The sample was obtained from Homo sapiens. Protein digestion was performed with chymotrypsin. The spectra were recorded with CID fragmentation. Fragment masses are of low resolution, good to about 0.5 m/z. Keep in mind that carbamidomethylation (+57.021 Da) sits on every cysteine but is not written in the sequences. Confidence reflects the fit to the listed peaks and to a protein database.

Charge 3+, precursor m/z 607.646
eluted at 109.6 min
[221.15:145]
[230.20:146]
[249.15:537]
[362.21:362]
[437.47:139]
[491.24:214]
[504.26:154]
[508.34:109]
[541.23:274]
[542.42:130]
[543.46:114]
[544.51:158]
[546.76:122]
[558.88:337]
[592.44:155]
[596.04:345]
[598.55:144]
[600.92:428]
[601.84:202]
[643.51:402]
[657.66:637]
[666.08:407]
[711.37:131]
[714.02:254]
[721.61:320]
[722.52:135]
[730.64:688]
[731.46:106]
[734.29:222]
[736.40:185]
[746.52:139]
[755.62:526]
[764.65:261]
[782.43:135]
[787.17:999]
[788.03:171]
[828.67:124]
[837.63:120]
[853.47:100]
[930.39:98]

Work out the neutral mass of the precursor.
With 1.00728 as the proton mass, (m/z − 1.00728) × 3 = 1819.916 Da.

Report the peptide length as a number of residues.
15 residues in total.

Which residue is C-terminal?
It is phenylalanine (F).

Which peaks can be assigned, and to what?
508.34: y4
736.40: y6 +DI
437.47: y7++ +H
544.51: y9++ +LT
666.08: y11++ +NE
730.64: y12++ +E
787.17: y13++ +L
249.15: b2 +[-17.0265]-QH
362.21: b3 +L
491.24: b4 +E
734.29: b6 +NE
600.92: b10++
657.66: b11++ +I
714.02: b12++ +I
764.65: b13++ +T
828.67: b14++ +K
755.62: b13-H2O++
221.15: a2

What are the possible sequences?
  [-17.0265]-QHLENELTHDIITKF	0.99

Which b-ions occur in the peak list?
b2, b3, b4, b6, b10, b11, b12, b13 and b14.